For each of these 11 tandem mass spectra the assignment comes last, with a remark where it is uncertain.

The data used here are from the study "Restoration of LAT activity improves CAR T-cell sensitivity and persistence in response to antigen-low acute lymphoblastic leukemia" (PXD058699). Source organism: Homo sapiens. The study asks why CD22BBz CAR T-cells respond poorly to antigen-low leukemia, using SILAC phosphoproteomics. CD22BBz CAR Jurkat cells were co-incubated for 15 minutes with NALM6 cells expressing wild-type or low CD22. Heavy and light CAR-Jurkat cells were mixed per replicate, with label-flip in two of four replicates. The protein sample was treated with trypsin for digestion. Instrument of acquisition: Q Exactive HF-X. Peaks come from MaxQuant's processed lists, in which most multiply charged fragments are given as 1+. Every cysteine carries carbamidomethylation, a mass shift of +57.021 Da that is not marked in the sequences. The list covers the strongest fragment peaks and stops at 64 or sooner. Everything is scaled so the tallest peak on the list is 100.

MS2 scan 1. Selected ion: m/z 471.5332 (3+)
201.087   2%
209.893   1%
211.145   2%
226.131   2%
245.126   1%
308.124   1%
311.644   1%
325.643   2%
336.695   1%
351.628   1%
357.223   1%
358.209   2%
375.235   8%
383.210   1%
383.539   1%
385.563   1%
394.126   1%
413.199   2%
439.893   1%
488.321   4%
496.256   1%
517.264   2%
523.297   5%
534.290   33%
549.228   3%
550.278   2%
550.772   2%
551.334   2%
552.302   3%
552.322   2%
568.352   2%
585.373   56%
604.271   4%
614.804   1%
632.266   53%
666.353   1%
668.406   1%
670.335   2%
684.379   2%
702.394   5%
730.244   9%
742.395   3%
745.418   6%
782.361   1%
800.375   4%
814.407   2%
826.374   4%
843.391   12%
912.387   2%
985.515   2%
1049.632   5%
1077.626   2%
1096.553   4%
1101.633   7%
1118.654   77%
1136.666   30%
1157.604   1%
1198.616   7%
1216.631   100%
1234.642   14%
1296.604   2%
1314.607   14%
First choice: S[Phospho]RS[Phospho]RT[Phospho]PLISR (secure, 98%)
Marked peaks: y5+ at 585.373, b5-H3PO4+ at 730.244, y3+ at 375.235, y4+ at 488.321, b4-H3PO4+ at 549.228, y3-NH3+ at 358.209, b2-H3PO4+ at 226.131, y5-NH3+ at 568.352, y6-H3PO4+ at 668.406, y3-H2O+ at 357.223, y8-H3PO4++ at 496.256, y2-NH3+ at 245.126

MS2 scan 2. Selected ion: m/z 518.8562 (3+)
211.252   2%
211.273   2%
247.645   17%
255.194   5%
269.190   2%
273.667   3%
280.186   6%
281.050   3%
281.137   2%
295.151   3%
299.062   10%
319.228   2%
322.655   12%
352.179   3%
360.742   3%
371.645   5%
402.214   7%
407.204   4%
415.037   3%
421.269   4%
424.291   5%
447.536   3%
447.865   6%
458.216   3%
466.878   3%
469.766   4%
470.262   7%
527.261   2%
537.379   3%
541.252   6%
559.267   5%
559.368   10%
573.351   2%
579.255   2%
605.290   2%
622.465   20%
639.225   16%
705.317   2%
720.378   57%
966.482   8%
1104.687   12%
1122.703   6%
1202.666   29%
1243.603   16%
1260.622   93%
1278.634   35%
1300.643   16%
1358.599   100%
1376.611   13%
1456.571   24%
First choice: not identified

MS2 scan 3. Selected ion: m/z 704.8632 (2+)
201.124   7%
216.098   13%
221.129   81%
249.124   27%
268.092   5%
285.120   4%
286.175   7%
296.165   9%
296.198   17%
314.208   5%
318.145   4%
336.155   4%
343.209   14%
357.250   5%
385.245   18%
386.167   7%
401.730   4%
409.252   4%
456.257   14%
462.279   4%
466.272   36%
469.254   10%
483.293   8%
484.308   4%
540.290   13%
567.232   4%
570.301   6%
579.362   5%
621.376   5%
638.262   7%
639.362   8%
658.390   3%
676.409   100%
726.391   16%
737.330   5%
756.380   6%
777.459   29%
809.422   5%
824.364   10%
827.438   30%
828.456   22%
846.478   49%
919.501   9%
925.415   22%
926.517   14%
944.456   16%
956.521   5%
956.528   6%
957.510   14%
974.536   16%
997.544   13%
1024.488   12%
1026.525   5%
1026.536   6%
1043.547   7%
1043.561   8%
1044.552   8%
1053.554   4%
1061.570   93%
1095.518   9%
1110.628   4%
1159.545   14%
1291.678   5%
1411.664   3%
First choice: VTLAVTSVAGS[Phospho]PAR (secure, 99%)
Marked peaks: y9-H3PO4+ at 827.438, y9+ at 925.415, b4+ at 385.245, b3-H2O+ at 296.198, y8-H3PO4+ at 726.391, y10-H3PO4+ at 926.517, y3+ at 343.209, y6-H3PO4+ at 540.290, y11-H3PO4+ at 997.544, y10+ at 1024.488, y8+ at 824.364, y5-H3PO4+ at 469.254, y11+ at 1095.518, y7-H3PO4+ at 639.362, y6+ at 638.262, b2+ at 201.124, int TLA at 286.175, b3+ at 314.208, y7+ at 737.330, a4+ at 357.250, y5+ at 567.232, y12-H3PO4+ at 1110.628, b5+ at 484.308

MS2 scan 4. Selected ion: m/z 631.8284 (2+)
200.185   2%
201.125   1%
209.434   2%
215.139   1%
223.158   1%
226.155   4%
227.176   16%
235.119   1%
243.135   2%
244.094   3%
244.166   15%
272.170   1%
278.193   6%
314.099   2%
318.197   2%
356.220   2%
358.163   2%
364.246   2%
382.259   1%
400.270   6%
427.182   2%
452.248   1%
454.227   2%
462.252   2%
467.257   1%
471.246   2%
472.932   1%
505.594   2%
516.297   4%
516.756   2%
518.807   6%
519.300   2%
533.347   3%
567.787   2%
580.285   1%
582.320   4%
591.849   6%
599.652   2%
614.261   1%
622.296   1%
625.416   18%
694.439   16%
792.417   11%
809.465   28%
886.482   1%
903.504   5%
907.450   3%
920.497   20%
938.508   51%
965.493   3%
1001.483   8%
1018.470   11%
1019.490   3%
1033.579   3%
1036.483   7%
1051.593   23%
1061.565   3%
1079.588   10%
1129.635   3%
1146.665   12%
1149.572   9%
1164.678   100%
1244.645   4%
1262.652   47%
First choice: LLEDS[Phospho]PKRPK (secure, 99%)
Marked peaks: y8-H3PO4+ at 938.508, precursor+ at 1262.652, y7-H3PO4+ at 809.465, y9-H3PO4+ at 1051.593, y5+ at 625.416, b2+ at 227.176, y6-H3PO4+ at 694.439, y2+ at 244.166, y8-H2O+ at 1018.470, y6+ at 792.417, y9+ at 1149.572, b8-H2O+ at 1001.483, y8+ at 1036.483, y3+ at 400.270, y2-H2O+ at 226.155, y7+ at 907.450, b8+ at 1019.490, b3+ at 356.220, int LE at 243.135, b4+ at 471.246, int LED at 358.163, y7++ at 454.227, int LE-CO at 215.139, y3-H2O+ at 382.259

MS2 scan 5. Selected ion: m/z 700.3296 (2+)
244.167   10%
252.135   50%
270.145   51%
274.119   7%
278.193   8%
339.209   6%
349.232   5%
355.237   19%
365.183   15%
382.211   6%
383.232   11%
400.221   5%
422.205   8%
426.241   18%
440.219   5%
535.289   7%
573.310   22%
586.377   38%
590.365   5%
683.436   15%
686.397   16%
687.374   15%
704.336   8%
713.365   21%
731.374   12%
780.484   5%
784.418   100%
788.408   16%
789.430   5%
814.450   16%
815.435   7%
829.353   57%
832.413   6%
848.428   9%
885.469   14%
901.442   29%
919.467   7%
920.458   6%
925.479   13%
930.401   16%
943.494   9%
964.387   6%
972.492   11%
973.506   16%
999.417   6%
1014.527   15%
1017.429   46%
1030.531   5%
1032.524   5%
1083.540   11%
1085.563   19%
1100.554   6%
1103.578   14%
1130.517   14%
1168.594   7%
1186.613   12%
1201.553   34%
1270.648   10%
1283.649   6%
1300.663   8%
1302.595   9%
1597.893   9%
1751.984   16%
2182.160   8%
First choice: PTALSTPSFSS[Phospho]PK (favoured, 65%); or PTALSTPSFS[Phospho]SPK (outside chance, 25%); or PTALSTPS[Phospho]FSSPK (outside chance, 10%)
These differ only in where the modification sits.
Marked peaks for the leading candidate: y7+ at 829.353, b3+ at 270.145, b3-H2O+ at 252.135, y9+ at 1017.429, y11+ at 1201.553, a4+ at 355.237, y8+ at 930.401, y10+ at 1130.517, y11-H3PO4+ at 1103.578, y7-H3PO4+ at 731.374, b4+ at 383.232, y2+ at 244.167, y12+ at 1302.595, y9-H2O+ at 999.417, y4-H3PO4+ at 400.221

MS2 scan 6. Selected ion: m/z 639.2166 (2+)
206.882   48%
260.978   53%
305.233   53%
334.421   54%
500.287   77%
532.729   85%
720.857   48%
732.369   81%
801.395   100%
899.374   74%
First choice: S[Phospho]LS[Phospho]YS[Phospho]PVER (favoured, 75%)
Marked peaks: y6-H3PO4+ at 732.369, y4+ at 500.287, y7-H3PO4+ at 899.374

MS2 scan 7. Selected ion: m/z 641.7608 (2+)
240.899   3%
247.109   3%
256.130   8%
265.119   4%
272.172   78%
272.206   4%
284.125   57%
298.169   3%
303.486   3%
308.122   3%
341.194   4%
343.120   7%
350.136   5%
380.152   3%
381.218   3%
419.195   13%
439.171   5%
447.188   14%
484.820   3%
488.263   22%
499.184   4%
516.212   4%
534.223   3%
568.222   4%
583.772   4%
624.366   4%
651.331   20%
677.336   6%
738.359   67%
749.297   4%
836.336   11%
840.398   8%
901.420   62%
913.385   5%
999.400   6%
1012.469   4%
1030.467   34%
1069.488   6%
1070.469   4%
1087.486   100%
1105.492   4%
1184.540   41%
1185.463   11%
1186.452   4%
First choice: PGEYSYFS[Phospho]PR (secure, 99%)
Marked peaks: y9-H3PO4+ at 1087.486, y2+ at 272.172, y6-H3PO4+ at 738.359, y7-H3PO4+ at 901.420, b3+ at 284.125, y8-H3PO4+ at 1030.467, y4-H3PO4+ at 488.263, y5-H3PO4+ at 651.331, b4+ at 447.188, a4+ at 419.195, y6+ at 836.336, y9+ at 1185.463, a3+ at 256.130, y7+ at 999.400, y3+ at 439.171, int GEY at 350.136, b5-H2O+ at 516.212, y5+ at 749.297, y3-H3PO4+ at 341.194, b5+ at 534.223

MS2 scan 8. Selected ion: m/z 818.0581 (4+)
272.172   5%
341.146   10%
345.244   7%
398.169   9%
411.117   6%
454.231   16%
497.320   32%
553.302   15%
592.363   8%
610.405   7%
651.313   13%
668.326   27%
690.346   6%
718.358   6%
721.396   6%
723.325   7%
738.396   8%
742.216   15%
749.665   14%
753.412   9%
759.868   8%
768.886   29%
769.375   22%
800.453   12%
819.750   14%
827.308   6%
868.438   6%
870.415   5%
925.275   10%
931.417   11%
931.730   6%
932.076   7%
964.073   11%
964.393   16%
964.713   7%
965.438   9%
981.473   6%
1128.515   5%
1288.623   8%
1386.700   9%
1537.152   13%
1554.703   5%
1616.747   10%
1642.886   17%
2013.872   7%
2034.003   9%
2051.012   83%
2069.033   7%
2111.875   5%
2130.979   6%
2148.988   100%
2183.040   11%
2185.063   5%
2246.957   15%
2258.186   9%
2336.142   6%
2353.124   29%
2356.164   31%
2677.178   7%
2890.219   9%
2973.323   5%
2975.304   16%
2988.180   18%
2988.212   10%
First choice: IS[Phospho]DSES[Phospho]EDPPRHQAS[Phospho]DS[Phospho]ENEELPKPR (outside chance, 20%); or IS[Phospho]DS[Phospho]ESEDPPRHQAS[Phospho]DS[Phospho]ENEELPKPR (outside chance, 20%); or ISDS[Phospho]ES[Phospho]EDPPRHQAS[Phospho]DS[Phospho]ENEELPKPR (outside chance, 15%)
These differ only in where the modification sits.
Marked peaks for the leading candidate: y18-H3PO4+ at 2148.988, y4+ at 497.320, y18+ at 2246.957, y18+++ at 749.665, b8-H3PO4+ at 925.275, y5+ at 610.405, y2+ at 272.172

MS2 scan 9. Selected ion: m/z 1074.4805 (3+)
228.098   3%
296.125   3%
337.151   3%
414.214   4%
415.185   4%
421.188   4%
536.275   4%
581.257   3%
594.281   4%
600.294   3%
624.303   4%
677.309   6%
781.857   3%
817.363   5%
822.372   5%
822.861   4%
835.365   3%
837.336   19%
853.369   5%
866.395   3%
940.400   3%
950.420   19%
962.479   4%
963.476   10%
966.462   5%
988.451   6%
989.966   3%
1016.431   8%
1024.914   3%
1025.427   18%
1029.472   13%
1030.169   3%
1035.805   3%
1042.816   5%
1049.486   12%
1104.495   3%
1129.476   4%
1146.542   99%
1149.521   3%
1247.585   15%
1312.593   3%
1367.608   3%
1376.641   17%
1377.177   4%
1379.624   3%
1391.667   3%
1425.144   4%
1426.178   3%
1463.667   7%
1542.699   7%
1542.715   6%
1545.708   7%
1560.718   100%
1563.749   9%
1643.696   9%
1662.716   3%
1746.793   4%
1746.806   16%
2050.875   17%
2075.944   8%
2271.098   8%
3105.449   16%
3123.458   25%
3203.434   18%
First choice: EDKPEGQS[Phospho]PVKAEWPSETPVLCQQCGGK (probable, 90%)
Marked peaks: y14+ at 1560.718, y10+ at 1146.542, y7+ at 837.336, y8+ at 950.420, y12+ at 1376.641, y11+ at 1247.585, y18-NH3++ at 1029.472, y9+ at 1049.486, b14-H3PO4+ at 1563.749, b14-H2O+ at 1643.696, y20+ at 2271.098, y13+ at 1463.667, y14-H2O+ at 1542.699, y6+ at 677.309, b8-H3PO4+ at 853.369, b14-H2O++ at 822.372, y15+ at 1746.793, int PSET at 415.185, y25++ at 1425.144, b14-NH3++ at 822.861, y4+ at 421.188, y11++ at 624.303, b5-H2O+ at 581.257, y24-H2O++ at 1367.608

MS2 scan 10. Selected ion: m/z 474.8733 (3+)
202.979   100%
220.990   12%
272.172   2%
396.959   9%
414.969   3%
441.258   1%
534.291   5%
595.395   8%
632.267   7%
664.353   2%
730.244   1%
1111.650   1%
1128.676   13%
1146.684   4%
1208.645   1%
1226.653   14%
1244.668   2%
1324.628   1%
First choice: S[Phospho]RS[Phospho]RT[Phospho]PLLPR (uncertain, 60%)
Marked peaks: y5+ at 595.395, y2+ at 272.172, b5-H3PO4+ at 730.244

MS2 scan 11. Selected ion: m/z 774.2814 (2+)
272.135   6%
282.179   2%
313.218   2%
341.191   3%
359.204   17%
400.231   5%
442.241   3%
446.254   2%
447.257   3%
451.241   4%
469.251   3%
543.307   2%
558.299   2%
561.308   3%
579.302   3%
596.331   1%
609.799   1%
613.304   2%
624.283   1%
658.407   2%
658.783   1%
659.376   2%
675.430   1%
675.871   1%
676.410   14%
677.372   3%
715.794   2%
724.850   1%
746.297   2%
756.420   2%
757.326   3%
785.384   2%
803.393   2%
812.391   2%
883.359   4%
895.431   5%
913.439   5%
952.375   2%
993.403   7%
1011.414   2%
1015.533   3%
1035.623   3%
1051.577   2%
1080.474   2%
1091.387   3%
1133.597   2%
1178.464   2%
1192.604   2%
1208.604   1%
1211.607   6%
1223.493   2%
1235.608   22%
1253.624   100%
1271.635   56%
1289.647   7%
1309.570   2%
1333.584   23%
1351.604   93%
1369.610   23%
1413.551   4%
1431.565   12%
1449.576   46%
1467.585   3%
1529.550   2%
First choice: RDKS[Phospho]HS[Phospho]HT[Phospho]PSR (probable, 85%); or RDKS[Phospho]HS[Phospho]HTPS[Phospho]R (outside chance, 5%)
These differ only in where the modification sits.
Marked peaks for the leading candidate: y3+ at 359.204, b2+ at 272.135, b3+ at 400.231, y7-H3PO4+ at 883.359, y4-H3PO4+ at 442.241, b4-H3PO4+ at 469.251, b8-H3PO4+ at 1091.387, y3-H2O+ at 341.191, y5-H3PO4+ at 579.302, y9-H3PO4+ at 1178.464, y6-H3PO4+ at 746.297